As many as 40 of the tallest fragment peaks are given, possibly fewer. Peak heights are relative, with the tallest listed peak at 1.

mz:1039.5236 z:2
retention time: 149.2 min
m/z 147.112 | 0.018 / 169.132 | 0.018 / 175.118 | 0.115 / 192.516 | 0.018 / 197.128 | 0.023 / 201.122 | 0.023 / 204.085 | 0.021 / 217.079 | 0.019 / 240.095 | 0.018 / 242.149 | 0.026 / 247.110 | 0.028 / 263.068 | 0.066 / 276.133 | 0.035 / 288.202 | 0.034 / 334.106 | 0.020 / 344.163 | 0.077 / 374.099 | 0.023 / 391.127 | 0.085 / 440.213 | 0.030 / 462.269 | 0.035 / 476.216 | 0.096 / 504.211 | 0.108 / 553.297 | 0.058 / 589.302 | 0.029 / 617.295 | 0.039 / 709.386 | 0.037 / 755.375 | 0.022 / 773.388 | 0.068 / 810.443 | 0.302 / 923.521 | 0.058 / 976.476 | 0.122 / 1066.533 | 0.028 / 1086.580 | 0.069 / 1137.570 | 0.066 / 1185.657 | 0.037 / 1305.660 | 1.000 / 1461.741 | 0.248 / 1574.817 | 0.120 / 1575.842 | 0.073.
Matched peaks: 175.118 -> y1 | 201.122 -> internal-SL | 242.149 -> internal-AGL | 263.068 -> b2 | 288.202 -> y2 | 334.106 -> b3 | 391.127 -> b4 | 440.213 -> b5-CH4SO | 462.269 -> y4 | 476.216 -> a5 | 504.211 -> b5 | 553.297 -> b6-CH4SO | 589.302 -> a6 | 617.295 -> b6 | 709.386 -> b7-CH4SO | 755.375 -> b7-H2O | 773.388 -> b7 | 1066.533 -> y9 | 1137.570 -> y10 | 1305.660 -> y12 | 1461.741 -> y13
Sequences that fit: {"DM[Oxidation]AGLLK[Formyl]PAAC[Carbamidomethyl]TMLVSSLR": "90%"}
PTMs: oxidation on M2, formylation on K7 and carbamidomethylation on C11 | Chemical formula: C87H152N24O28S3 | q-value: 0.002

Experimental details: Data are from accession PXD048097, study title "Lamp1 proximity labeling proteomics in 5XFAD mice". Biological source: Mus musculus. Recorded for this sample: treatment: proximity labeling with Lamp1 bait. Proteolysis: trypsin. MS instrument: Q Exactive | fragmentation: HCD.